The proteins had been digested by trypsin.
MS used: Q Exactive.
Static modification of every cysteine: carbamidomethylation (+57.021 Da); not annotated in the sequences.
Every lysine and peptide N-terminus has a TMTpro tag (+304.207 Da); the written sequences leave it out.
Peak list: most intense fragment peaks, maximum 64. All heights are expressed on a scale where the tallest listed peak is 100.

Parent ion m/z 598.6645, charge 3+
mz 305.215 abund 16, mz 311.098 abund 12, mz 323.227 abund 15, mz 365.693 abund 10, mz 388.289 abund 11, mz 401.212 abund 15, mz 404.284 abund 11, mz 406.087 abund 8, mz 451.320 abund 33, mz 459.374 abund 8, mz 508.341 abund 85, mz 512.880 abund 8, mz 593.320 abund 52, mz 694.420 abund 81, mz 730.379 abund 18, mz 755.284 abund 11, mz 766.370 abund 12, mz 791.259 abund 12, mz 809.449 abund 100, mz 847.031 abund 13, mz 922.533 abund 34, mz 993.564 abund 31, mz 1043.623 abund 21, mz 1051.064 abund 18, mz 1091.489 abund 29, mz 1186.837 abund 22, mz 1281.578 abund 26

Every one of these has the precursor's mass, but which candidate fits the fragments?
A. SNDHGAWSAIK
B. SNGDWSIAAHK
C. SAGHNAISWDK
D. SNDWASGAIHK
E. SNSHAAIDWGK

It's E: SNSHAAIDWGK.

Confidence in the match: secure
Peaks accounted for: 451.320 (y1 +K), 508.341 (y2 +G), 694.420 (y3 +W), 809.449 (y4 +D), 922.533 (y5 +I), 993.564 (y6 +A), 593.320 (b3 +SNS), 730.379 (b4 +H), 365.693 (b4++), 401.212 (b5++ +A), 305.215 (tag ion)